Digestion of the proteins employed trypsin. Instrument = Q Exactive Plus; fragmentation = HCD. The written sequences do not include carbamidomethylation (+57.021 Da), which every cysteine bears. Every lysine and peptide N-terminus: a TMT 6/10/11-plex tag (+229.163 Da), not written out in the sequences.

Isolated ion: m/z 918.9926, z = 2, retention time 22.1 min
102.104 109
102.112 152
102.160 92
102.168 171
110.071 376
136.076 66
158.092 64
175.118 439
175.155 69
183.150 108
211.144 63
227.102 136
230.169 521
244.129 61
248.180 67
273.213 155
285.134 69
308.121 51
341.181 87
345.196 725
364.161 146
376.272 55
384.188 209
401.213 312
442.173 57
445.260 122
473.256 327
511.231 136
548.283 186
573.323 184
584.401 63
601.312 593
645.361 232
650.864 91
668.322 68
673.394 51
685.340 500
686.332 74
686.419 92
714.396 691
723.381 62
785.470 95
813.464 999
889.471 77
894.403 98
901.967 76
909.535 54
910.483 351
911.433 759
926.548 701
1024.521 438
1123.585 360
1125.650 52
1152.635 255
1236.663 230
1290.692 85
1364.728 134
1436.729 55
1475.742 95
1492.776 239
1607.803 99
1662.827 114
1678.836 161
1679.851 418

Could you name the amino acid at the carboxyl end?
Residue: arginine (R).

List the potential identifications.
DQQLVLPEHFPER
Est. probability: 99%

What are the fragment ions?
imm H 110.071, y_1-NH3+ 158.092, y_1+ 175.118, internal LP-CO 183.150, internal LP 211.144, internal PE 227.102, tag ion 230.169, internal HF 285.134, b_1+ 345.196, internal PEH 364.161, y_3-NH3+ 384.188, y_3+ 401.213, a_2+ 445.260, b_2+ 473.256, internal PEHF 511.231, y_4+ 548.283, a_3+ 573.323, b_3+ 601.312, y_5+ 685.340, b_4+ 714.396, a_5+ 785.470, b_5+ 813.464, y_7-NH3+ 894.403, parent-NH3++ 910.483, y_7+ 911.433, b_6+ 926.548, y_8+ 1024.521, y_9+ 1123.585, b_8+ 1152.635, y_10+ 1236.663, y_11+ 1364.728, y_12+ 1492.776

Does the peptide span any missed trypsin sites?
None were missed.

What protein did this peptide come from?
BTB domain-containing protein (KCTD12B, A0A1L1RYG0), residues 84 to 96.

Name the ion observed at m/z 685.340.
The annotation at m/z 685.340 is y_5+, which stands for the last 5 residues (HFPER), charge 1+.